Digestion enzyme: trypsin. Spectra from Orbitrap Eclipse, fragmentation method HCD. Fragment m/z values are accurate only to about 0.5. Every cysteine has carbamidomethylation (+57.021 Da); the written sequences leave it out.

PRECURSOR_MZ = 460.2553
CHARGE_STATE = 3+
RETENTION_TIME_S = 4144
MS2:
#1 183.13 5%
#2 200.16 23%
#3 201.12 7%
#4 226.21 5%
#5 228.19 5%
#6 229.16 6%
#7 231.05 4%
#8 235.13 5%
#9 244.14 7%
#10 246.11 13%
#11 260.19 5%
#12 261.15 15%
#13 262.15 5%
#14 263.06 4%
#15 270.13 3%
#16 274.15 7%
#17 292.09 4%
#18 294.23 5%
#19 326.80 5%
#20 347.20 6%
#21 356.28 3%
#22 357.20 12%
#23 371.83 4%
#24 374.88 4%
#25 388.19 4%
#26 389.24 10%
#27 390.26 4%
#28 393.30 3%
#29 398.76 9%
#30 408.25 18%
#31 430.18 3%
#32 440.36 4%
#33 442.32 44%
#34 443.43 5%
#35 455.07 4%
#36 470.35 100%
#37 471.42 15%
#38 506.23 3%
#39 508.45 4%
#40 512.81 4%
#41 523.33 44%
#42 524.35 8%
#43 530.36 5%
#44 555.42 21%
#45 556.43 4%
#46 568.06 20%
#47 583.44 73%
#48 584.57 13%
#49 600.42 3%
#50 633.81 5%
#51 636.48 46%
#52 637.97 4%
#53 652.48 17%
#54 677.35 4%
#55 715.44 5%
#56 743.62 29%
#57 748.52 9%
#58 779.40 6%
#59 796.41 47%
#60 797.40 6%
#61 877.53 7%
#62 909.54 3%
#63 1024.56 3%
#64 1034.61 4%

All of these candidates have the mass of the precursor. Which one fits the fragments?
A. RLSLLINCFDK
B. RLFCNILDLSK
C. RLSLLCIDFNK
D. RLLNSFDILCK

C fits best. Ion types: b and y; matched: 11 for A, 3 for B, 17 for C and 3 for D.

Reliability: firm, 99%
Annotated peaks: 261.15 [y(2)]; 408.25 [y(3)]; 523.33 [y(4)]; 636.48 [y(5)]; 796.41 [y(6)]; 398.76 [y(6)^2+]; 909.54 [y(7)]; 555.42 [y(9)^2+]; 357.20 [b(3)]; 470.35 [b(4)]; 583.44 [b(5)]; 743.62 [b(6)]; 244.14 [y(2)-NH3]; 506.23 [y(4)-NH3]; 779.40 [y(6)-NH3]; 442.32 [a(4)]; 471.42 [b(4) iso1]; 524.35 [y(4) iso1]; 584.57 [b(5) iso1]; 797.40 [y(6) iso1]